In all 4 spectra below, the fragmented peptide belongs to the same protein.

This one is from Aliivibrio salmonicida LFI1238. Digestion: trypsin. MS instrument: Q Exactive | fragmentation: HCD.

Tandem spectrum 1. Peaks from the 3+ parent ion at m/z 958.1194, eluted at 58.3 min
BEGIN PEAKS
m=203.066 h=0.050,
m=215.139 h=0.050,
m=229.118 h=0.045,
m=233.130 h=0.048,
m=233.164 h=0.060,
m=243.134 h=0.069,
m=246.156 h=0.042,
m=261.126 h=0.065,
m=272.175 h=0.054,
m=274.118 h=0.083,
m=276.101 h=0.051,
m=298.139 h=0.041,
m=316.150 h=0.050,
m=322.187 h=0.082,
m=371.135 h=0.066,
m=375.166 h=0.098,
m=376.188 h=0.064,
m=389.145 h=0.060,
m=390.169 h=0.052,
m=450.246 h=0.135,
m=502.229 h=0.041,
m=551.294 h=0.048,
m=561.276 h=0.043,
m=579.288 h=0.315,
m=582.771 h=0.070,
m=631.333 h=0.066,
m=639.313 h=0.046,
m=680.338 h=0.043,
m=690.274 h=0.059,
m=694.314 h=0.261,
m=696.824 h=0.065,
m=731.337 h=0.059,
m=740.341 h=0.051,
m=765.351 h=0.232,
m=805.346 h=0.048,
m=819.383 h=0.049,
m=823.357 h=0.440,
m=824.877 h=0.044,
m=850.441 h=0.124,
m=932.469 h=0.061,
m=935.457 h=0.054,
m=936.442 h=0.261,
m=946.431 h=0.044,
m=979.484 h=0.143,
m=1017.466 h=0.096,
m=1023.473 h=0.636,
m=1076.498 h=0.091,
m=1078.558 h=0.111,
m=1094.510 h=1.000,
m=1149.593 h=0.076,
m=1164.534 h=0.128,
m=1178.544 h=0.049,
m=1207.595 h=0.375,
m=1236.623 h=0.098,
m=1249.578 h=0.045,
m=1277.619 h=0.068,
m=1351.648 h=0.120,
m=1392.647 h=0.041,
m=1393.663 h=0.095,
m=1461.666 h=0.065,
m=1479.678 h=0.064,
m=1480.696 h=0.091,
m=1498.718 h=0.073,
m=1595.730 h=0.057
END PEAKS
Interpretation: LEM[+15.9949]QGDKQAFIDSWIASLEDEQFR [almost certain, 99%]
Peak assignments: 322.187 -> y2 | 450.246 -> y3 | 579.288 -> y4 | 694.314 -> y5 | 823.357 -> y6 | 936.442 -> y7 | 1023.473 -> y8 | 1094.510 -> y9 | 1207.595 -> y10 | 1393.663 -> y11 | 1480.696 -> y12 | 1595.730 -> y13 | 243.134 -> b2 | 390.169 -> b3 | 690.274 -> b6 | 946.431 -> b8 | 1017.466 -> b9 | 1164.534 -> b10 | 582.771 -> b10++ | 1277.619 -> b11 | 639.313 -> b11++ | 1392.647 -> b12 | 696.824 -> b12++ | 1479.678 -> b13 | 740.341 -> b13++ | 561.276 -> y4-H2O | 805.346 -> y6-H2O | 1076.498 -> y9-H2O | 1461.666 -> b13-H2O | 731.337 -> b13-H2O++ | 215.139 -> a2 | 203.066 -> internal DS | 229.118 -> internal ID | 274.118 -> internal SW | 276.101 -> internal M[+15.9949]Q | 298.139 -> internal IDS-H2O | 316.150 -> internal IDS | 371.135 -> internal DSW-H2O | 376.188 -> internal FID | 389.145 -> internal DSW | 502.229 -> internal IDSW
Apparently also in the isolation window: AVFTFDSAVEGLEAAYAR/2 at m/z 958.97, with 246.156 -> y2 | 551.294 -> y5 | 680.338 -> y6 | 850.441 -> y8 | 979.484 -> y9 | 1078.558 -> y10 | 1149.593 -> y11 | 1236.623 -> y12 | 1351.648 -> y13 | 1498.718 -> y14

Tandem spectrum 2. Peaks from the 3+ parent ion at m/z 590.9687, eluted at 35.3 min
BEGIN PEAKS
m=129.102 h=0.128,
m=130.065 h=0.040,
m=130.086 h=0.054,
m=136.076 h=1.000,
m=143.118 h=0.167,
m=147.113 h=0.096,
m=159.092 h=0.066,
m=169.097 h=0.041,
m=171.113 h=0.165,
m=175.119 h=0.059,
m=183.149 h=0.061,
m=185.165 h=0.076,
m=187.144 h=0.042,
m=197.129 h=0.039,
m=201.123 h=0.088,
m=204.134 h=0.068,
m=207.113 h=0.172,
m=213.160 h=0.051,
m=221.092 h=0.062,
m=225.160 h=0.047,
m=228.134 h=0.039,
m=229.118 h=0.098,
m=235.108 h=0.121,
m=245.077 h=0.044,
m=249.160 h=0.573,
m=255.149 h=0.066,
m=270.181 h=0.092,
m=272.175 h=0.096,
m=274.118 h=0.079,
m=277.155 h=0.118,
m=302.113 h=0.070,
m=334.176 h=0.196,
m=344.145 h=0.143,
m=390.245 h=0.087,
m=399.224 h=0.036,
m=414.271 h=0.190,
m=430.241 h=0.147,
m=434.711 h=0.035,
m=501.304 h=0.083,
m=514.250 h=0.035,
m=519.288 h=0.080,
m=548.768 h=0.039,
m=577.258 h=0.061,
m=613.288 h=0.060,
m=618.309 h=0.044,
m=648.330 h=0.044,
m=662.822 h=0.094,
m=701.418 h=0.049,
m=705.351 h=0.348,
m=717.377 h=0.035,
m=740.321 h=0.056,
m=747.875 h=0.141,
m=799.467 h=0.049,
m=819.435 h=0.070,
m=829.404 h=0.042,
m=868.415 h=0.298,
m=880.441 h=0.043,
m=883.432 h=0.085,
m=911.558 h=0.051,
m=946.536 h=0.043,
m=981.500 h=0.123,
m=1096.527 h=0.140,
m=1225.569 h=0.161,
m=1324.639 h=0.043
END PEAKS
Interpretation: LYGLVEDLYGEESRK [almost certain, 99%]
Peak assignments: 147.113 -> y1 | 390.245 -> y3 | 519.288 -> y4 | 648.330 -> y5 | 705.351 -> y6 | 868.415 -> y7 | 434.711 -> y7++ | 981.500 -> y8 | 1096.527 -> y9 | 548.768 -> y9++ | 1225.569 -> y10 | 613.288 -> y10++ | 1324.639 -> y11 | 662.822 -> y11++ | 747.875 -> y13++ | 829.404 -> y14++ | 277.155 -> b2 | 334.176 -> b3 | 129.102 -> y1-H2O | 130.086 -> y1-NH3 | 249.160 -> a2 | 143.118 -> internal GL-CO | 171.113 -> internal GL | 185.165 -> internal LV-CO | 201.123 -> internal VE-CO | 213.160 -> internal LV | 221.092 -> internal YG | 229.118 -> internal VE | 245.077 -> internal ED | 270.181 -> internal GLV | 344.145 -> internal VED | 399.224 -> internal GLVE | 136.076 -> imm Y

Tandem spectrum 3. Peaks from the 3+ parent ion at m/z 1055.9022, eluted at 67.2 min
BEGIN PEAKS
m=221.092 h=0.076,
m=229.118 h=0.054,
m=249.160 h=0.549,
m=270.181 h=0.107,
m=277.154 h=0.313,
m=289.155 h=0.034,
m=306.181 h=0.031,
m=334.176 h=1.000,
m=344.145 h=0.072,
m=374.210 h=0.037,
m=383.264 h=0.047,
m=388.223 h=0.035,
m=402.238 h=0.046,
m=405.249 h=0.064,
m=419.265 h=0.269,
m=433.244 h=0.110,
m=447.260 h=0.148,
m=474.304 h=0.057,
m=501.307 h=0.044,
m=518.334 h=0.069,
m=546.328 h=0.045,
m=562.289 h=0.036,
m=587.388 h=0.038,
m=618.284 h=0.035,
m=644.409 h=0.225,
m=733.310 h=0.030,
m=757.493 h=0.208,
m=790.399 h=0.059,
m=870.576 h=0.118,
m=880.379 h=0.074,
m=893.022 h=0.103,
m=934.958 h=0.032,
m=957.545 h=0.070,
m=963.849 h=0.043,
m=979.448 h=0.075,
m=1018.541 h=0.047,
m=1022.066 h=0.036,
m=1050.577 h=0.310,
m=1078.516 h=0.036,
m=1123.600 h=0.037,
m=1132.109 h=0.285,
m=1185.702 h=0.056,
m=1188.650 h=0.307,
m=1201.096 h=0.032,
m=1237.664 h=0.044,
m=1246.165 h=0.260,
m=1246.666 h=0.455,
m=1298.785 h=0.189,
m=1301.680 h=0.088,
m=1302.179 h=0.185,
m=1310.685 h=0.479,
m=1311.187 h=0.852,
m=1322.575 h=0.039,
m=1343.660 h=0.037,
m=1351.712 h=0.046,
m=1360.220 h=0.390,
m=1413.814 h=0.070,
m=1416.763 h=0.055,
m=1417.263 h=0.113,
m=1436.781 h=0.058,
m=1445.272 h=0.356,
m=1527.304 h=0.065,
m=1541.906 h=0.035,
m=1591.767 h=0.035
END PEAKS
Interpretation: LYGLVEDLYGEESRKDLEWLIGLSLVR [almost certain, 99%]
Peak assignments: 474.304 -> y4 | 587.388 -> y5 | 644.409 -> y6 | 757.493 -> y7 | 870.576 -> y8 | 1185.702 -> y10 | 1298.785 -> y11 | 1413.814 -> y12 | 1541.906 -> y13 | 893.022 -> y15++ | 957.545 -> y16++ | 1022.066 -> y17++ | 1050.577 -> y18++ | 1132.109 -> y19++ | 1188.650 -> y20++ | 1246.165 -> y21++ | 1310.685 -> y22++ | 1360.220 -> y23++ | 1416.763 -> y24++ | 1445.272 -> y25++ | 963.849 -> y25+++ | 277.154 -> b2 | 334.176 -> b3 | 447.260 -> b4 | 546.328 -> b5 | 790.399 -> b7 | 1123.600 -> y19-NH3++ | 1301.680 -> y22-H2O++ | 1302.179 -> y22-NH3++ | 1351.712 -> y23-NH3++ | 249.160 -> a2 | 306.181 -> a3 | 419.265 -> a4 | 518.334 -> a5 | 221.092 -> internal YG | 229.118 -> internal VE | 270.181 -> internal GLV | 344.145 -> internal VED | 433.244 -> internal YGLV | 1246.666 -> y21++ iso1 | 1311.187 -> y22++ iso1 | 1417.263 -> y24++ iso1

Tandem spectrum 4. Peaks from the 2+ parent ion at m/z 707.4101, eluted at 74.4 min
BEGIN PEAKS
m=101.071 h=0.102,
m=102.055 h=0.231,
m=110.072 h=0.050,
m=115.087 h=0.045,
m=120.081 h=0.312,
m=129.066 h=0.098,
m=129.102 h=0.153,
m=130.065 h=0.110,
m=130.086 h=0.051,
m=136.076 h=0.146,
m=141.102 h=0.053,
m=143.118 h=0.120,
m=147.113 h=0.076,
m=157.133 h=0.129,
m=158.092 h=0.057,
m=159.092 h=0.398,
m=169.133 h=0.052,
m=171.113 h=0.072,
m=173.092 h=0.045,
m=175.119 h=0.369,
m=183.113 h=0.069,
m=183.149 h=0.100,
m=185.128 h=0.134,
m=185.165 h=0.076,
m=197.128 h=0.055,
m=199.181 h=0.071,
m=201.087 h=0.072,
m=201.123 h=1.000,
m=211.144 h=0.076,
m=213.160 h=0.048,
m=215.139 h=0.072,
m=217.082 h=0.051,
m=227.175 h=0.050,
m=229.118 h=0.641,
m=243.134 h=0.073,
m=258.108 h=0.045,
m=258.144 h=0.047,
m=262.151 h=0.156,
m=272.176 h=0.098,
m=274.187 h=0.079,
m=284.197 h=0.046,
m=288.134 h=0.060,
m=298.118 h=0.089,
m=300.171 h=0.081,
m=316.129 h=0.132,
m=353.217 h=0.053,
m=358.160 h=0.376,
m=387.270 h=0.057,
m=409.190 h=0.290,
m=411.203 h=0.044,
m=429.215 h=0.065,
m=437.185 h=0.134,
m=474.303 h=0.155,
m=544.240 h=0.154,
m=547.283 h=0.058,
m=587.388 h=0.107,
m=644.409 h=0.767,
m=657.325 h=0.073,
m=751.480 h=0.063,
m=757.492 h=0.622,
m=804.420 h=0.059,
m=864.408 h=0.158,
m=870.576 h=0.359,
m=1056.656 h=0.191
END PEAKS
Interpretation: DLEWLIGLSLVR [almost certain, 99%]
Peak assignments: 175.119 -> y1 | 274.187 -> y2 | 387.270 -> y3 | 474.303 -> y4 | 587.388 -> y5 | 644.409 -> y6 | 757.492 -> y7 | 870.576 -> y8 | 1056.656 -> y9 | 229.118 -> b2 | 358.160 -> b3 | 544.240 -> b4 | 657.325 -> b5 | 158.092 -> y1-NH3 | 201.123 -> a2 | 143.118 -> internal IG-CO | 171.113 -> internal IG | 185.165 -> internal LV-CO | 199.181 -> internal LI-CO | 213.160 -> internal LV | 215.139 -> internal LE-CO | 227.175 -> internal LI | 243.134 -> internal LE | 258.144 -> internal GLS | 272.176 -> internal WL-CO | 284.197 -> internal LIG | 288.134 -> internal EW-CO | 298.118 -> internal EW-H2O | 300.171 -> internal WL | 316.129 -> internal EW | 411.203 -> internal LEW-H2O | 429.215 -> internal LEW | 102.055 -> imm E | 159.092 -> imm W

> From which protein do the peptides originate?
HTH-type transcriptional regulator LuxT (luxT, B6ERN7).

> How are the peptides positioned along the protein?
LEMQGDKQAFIDSWIASLEDEQFR (74-97), LYGLVEDLYGEESRK (124-138), LYGLVEDLYGEESRKDLEWLIGLSLVR (124-150), DLEWLIGLSLVR (139-150).

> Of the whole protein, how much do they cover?
In residues: 51 of 153, or 33%.